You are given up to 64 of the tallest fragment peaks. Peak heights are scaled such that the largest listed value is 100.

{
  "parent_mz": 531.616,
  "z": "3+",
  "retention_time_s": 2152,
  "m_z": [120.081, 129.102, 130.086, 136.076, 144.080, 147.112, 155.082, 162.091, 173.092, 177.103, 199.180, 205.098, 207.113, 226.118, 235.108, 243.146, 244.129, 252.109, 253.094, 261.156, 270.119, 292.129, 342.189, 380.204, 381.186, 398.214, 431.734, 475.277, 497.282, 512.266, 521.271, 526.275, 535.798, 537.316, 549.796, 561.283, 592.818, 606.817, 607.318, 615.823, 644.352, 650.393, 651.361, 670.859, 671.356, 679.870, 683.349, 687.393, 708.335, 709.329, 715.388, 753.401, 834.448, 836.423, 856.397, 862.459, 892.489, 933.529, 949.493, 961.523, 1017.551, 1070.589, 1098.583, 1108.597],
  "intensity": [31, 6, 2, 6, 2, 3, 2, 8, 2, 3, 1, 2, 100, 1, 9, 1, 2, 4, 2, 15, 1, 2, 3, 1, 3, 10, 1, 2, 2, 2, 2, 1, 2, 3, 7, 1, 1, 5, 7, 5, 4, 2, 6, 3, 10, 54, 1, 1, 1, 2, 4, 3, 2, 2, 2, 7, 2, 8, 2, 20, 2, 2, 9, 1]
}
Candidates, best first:
1. SFGGARPYIFVHNK, 0.99
Modifications: none
Elemental formula: C75H109N21O18
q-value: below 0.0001
Organism: Dicentrarchus labrax
Measured neutral mass: 1591.826 Da
Assigned peaks: 207.113 [a2], 679.870 [y12^2], 120.081 [imm F], 261.156 [y2], 398.214 [y3], 671.356 [y12-17^2], 235.108 [b2], 136.076 [imm Y], 651.361 [y11^2], 129.102 [y1-18], 252.109 [int. HN], 644.352 [y5], 177.103 [int. FG-28], 342.189 [int. GGAR], 147.112 [y1], 381.186 [y3-17], 753.401 [y13^2], 497.282 [y4], 1017.551 [y8], 949.493 [b9], 244.129 [y2-17], 292.129 [b3], 130.086 [y1-17], 205.098 [int. FG], 380.204 [y3-18], 243.146 [y2-18]

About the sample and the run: In terms of species, the sample is from Dicentrarchus labrax. Conditions of this sample: material: blood serum. The proteins underwent trypsin digestion. Instrument | Orbitrap Exploris 480.